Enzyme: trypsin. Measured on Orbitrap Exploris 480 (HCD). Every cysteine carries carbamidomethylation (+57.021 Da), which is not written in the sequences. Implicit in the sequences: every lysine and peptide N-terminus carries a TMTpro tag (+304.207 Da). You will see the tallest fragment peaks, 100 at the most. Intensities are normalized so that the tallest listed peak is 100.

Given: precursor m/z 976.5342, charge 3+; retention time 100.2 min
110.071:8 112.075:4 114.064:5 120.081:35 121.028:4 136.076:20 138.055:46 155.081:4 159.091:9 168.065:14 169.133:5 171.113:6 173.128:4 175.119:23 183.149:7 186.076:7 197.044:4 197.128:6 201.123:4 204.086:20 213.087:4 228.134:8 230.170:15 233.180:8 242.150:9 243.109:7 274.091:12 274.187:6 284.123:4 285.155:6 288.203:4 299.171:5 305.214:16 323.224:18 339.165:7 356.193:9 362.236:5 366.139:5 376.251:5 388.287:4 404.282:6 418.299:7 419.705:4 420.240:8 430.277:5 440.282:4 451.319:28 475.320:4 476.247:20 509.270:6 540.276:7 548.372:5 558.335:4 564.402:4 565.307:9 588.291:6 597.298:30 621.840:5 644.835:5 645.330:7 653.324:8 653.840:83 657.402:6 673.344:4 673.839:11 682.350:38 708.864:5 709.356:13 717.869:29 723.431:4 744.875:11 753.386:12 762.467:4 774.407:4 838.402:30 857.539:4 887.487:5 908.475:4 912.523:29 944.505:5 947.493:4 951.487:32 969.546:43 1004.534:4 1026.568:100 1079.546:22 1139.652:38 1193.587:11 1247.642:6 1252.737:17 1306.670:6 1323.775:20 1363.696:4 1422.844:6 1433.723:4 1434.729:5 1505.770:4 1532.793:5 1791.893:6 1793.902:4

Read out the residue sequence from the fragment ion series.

The precursor ion (m/z 976.5342, charge 3+) has a neutral mass of 2926.581 Da.

y-ion ladder, read starting at the C-terminus, from H2O plus a proton (19.018):
y1 175.119: +156.101 = R
y2 274.187: +99.068 = V
y ion 430.277: +156.090 = a gap that fits R, or G + V (order open)
y ion 558.335: +128.058 = Q
y ion 657.402: +99.067 = V
y ion 912.523: +255.121 = an unassigned stretch
y ion 969.546: +57.023 = G
y ion 1026.568: +57.022 = G
y ion 1139.652: +113.084 = L/I
y ion 1252.737: +113.085 = L/I
y ion 1323.775: +71.038 = A
y ion 1422.844: +99.069 = V
Beyond the last y ion, up to the whole peptide (MH+): 1504.74 = an unassigned stretch

The b ladder begins at 1.007 (a proton) and is read from the N-terminus:
b1 362.236: +361.229 = G with the terminal +304.21
b2 509.270: +147.034 = M(+15.99)
b4 653.324: +144.054 = a gap that fits G + S (order open)
b6 838.402: +185.078 = a gap that fits A + N, or G + Q (order open)
b7 951.487: +113.085 = L/I
b8 1079.546: +128.059 = Q
b9 1193.587: +114.041 = N
b10 1306.670: +113.083 = L/I
b11 1363.696: +57.026 = G
b12 1434.729: +71.033 = A
b13 1505.770: +71.041 = A

These steps get as far as GM[Oxidation][gap 144.054][gap 185.078]LQNLGAAVALLGG[gap 255.121]VQ[gap 156.090]VR, leaving the gaps open. Each L may be isoleucine.

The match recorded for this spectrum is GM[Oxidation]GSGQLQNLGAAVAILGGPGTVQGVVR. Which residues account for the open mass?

- GS: calculated 144.053, observed 144.054
- GQ: calculated 185.080, observed 185.078
- PGT: calculated 255.122, observed 255.121
- GV: calculated 156.090, observed 156.090
Peptide mass: 2926.598 Da (calculated).

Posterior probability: 0.99
Peak identities: y1 at 175.119; int(LGG) at 228.134; int(LGA) at 242.150; y2 at 274.187; int(NLG) at 285.155; int(GQL) at 299.171; whole tag at 305.214; int(LQN) at 356.193; b1 at 362.236; y4 at 430.277; b2 at 509.270; int(PGTVQG) at 540.276; y5 at 558.335; b4 at 653.324; y6 at 657.402; b6-CH4SO at 774.407; b6 at 838.402; b7-CH4SO at 887.487; y9 at 912.523; b7 at 951.487; y10 at 969.546; y11 at 1026.568; b8 at 1079.546; y12 at 1139.652; b9 at 1193.587; y13 at 1252.737; b10 at 1306.670; y14 at 1323.775; b11 at 1363.696; y15 at 1422.844; b12 at 1434.729; b13 at 1505.770